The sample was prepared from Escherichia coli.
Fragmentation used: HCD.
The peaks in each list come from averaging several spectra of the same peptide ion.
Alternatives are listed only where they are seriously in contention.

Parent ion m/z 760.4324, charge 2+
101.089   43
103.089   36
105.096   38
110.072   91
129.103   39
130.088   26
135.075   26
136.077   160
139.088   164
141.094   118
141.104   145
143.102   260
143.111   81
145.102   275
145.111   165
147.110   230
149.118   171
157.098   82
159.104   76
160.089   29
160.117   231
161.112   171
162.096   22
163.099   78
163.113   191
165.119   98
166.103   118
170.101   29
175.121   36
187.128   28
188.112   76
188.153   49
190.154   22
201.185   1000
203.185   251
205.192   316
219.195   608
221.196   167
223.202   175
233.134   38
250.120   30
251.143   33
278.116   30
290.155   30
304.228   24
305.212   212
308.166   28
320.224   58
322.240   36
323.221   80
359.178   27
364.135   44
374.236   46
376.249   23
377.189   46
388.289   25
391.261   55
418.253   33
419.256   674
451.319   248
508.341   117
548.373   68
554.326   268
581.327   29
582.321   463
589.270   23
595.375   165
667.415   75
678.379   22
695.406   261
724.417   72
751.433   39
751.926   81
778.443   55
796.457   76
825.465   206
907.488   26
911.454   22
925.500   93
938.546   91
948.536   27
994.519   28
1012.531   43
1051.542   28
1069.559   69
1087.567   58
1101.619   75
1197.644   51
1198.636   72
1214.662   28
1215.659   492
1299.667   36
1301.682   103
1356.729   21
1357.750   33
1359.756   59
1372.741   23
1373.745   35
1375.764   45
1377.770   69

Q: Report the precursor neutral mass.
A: M = (m/z − 1.00728) × 2 = 1518.850 Da.

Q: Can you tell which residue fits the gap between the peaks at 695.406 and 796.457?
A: With a residue mass of 101.048, threonine (T) matches the gap of 101.051.

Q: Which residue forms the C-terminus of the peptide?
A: Lysine, K.

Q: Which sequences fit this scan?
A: [iTRAQ8plex]-NYITESGK[iTRAQ8plex]
How sure: secure

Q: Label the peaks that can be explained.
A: 136.077 = Imm-Y | 305.212 = tag ion | 391.261 = a1 | 419.256 = b1 | 451.319 = y1 | 508.341 = y2 | 554.326 = a2 | 582.321 = b2 | 595.375 = y3 | 667.415 = a3 | 678.379 = b3-NH3 | 695.406 = b3 | 724.417 = y4 | 751.433 = precursor-H2O²⁺ | 751.926 = precursor-NH3²⁺ | 778.443 = b4-H2O | 796.457 = b4 | 825.465 = y5 | 907.488 = b5-H2O | 925.500 = b5 | 938.546 = y6 | 994.519 = b6-H2O | 1012.531 = b6 | 1051.542 = b7-H2O | 1069.559 = b7 | 1101.619 = y7

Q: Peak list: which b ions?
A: b1, b2, b3, b4, b5, b6 and b7.